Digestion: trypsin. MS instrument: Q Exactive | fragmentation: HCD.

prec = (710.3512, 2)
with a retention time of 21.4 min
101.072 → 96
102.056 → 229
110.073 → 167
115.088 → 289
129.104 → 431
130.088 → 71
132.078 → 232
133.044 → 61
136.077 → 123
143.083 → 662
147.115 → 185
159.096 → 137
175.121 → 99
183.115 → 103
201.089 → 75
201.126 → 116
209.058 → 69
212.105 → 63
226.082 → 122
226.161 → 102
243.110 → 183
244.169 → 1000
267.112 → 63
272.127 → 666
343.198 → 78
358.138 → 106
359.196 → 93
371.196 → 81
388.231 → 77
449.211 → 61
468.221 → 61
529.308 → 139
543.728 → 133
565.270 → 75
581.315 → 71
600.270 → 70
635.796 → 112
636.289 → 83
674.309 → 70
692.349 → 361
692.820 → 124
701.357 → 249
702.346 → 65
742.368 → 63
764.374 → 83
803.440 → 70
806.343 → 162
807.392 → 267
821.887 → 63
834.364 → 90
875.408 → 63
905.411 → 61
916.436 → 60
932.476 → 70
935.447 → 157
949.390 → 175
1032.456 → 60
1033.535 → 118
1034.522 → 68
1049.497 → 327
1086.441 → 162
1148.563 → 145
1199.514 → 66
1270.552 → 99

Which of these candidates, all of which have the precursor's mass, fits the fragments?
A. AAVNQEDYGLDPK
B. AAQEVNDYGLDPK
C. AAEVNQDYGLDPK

Best fit: C
b and y ions with a match: 7 for A, 7 for B and 13 for C.

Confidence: 99%
Fragment matches:
immonium Q	101.072
immonium E	102.056
a2	115.088
y1-H2O	129.104
y1-NH3	130.088
immonium Y	136.077
b2	143.083
y1	147.115
AE internal	201.089
NQ internal	243.110
y2	244.169
b3	272.127
a4	343.198
NQD internal	358.138
y3	359.196
b4	371.196
y8^2+	468.221
y5	529.308
y6	692.349
y7	807.392
y8	935.447
y9-NH3	1032.456
y9	1049.497
y10	1148.563